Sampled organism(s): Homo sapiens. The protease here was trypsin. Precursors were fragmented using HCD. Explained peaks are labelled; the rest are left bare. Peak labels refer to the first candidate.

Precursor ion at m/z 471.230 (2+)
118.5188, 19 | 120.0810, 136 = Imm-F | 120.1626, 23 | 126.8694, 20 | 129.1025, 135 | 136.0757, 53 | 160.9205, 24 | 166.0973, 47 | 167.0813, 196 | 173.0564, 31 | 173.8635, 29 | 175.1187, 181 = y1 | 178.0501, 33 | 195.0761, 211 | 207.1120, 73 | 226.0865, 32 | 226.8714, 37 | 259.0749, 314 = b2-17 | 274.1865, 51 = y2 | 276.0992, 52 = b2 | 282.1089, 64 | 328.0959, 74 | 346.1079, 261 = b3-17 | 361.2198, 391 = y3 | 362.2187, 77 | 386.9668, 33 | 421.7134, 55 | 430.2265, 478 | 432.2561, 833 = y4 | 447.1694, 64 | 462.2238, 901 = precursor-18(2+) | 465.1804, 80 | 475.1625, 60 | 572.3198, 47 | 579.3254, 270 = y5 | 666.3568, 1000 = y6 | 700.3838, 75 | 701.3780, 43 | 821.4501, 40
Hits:
#1 QM(+15.99)SFASVR	0.99
Calculated monoisotopic mass: 940.4437 Da
Explained intensity: 67%
Bond coverage: 6 of 7
Neutral mass: 940.445 Da